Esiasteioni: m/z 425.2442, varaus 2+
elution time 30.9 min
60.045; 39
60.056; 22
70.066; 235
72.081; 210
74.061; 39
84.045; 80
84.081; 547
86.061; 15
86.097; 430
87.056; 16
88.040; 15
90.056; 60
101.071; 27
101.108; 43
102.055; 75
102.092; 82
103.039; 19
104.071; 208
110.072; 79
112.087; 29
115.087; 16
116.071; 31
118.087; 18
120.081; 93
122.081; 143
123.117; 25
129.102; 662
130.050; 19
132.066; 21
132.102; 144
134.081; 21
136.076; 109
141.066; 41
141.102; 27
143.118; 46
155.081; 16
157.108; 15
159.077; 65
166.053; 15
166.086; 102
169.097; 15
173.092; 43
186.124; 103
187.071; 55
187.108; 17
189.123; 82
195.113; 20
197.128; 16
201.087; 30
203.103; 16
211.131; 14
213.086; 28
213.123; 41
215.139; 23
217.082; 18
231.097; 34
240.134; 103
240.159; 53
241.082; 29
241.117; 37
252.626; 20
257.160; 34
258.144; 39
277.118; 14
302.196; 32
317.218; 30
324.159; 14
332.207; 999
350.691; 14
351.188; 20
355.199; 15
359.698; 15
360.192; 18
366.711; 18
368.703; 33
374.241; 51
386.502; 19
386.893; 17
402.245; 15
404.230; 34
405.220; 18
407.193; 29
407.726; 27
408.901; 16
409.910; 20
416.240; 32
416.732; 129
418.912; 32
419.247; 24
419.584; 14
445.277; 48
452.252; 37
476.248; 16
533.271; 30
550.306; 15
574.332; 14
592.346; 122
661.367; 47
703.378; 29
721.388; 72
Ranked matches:
1) KEFAGKGL (very strong)
Modifications: none
Monoisotopic mass: 848.4756 Da
Mass error: -2.1 ppm
Matched intensity: 35%
Bond coverage: 7 of 7
Protein: Phosphomannomutase 2 (PMM2, O15305)
Residues: 163-170
Taxon: Homo sapiens
Observed mass: 848.474 Da
Order not fixed by the main ion series: none
Assigned peaks: y1 at 132.10; y2 at 189.12; y3 at 317.22; y4 at 374.24; y5 at 445.28; y6 at 592.35; y7 at 721.39; b2 at 258.14; b4 at 476.25; b5 at 533.27; b6 at 661.37; b7++ at 359.70; y7-H2O at 703.38; b2-H2O at 240.13; b2-NH3 at 241.12; b7-H2O++ at 350.69; b7-NH3++ at 351.19; a1 at 101.11; precursor-H2O++ at 416.24; precursor-NH3++ at 416.73; internal AGK at 257.16; internal FAGK at 404.23; imm E-H2O at 84.05; imm K-NH3 at 84.08; imm L/I at 86.10; imm E at 102.06; imm F at 120.08

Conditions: Species: Homo sapiens. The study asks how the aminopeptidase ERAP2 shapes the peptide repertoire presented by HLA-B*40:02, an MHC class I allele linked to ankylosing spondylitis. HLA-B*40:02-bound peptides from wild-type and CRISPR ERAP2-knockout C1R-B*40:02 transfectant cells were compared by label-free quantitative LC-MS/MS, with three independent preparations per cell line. Protease treatment was omitted before the peptides were measured. MS/MS on Q Exactive, fragmentation by HCD.